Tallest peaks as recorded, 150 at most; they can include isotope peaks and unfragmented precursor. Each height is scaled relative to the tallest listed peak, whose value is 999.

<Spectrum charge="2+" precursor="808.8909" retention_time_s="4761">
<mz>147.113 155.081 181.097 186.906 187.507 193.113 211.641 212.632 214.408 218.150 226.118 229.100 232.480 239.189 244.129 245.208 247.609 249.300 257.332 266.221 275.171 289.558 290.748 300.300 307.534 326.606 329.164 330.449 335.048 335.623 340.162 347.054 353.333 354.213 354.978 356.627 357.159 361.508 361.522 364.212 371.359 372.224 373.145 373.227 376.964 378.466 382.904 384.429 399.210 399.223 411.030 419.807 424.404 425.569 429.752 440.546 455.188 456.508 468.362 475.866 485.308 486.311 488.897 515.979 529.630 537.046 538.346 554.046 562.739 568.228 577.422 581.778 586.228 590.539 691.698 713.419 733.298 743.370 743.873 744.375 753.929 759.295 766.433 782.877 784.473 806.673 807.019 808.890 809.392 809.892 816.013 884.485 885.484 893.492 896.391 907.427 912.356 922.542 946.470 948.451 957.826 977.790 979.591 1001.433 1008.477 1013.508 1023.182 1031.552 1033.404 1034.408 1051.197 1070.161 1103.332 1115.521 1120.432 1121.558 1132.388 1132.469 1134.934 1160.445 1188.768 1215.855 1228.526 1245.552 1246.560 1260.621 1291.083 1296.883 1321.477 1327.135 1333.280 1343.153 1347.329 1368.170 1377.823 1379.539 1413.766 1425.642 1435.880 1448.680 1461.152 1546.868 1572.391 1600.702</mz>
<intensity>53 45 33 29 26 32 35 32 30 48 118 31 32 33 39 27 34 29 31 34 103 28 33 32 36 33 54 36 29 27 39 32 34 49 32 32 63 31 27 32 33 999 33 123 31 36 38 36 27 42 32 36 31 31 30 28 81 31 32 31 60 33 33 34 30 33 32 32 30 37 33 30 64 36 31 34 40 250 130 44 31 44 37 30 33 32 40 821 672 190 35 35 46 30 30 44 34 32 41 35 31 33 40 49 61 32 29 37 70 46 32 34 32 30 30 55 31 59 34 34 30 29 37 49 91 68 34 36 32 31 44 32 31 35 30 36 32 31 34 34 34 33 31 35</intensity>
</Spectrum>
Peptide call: MPGANDFGNEVIPGAK
Match confidence: 99%
PTMs: none; Calculated mass: 1615.7664 Da; Precursor error: +0.5 ppm; Intensity explained: 54%; Bond coverage: 12 of 15; Protein match: Glucose-1-phosphate adenylyltransferase (STA6, Q9LLL6); Location: 312-327; Taxon: Chlamydomonas reinhardtii; Measured neutral mass: 1615.767 Da
Annotation:
ion	m/z
y1	147.113
int. PG	155.081
y2	218.150
int. PGA	226.118
b2	229.100
y3	275.171
a4	329.164
int. PGAN	340.162
y4-H2O	354.213
b4	357.159
y4	372.224
y4 M+1	373.227
int. PGAND	455.188
y5	485.308
y5 M+1	486.311
b6	586.228
y7	713.419
b7	733.298
y15++	743.370
y15++ M+1	743.873
y15++ M+2	744.375
precursor++	808.890
precursor++ M+1	809.392
precursor++ M+2	809.892
y9	884.485
y10	1031.552
b10	1033.404
b10 M+1	1034.408
b11	1132.469
b12-NH3	1228.526
b12	1245.552
y12	1260.621

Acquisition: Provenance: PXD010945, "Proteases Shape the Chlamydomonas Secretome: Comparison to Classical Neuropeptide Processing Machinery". The sample material stems from Chlamydomonas reinhardtii. The protease used was trypsin. Analysis was carried out on Orbitrap Fusion.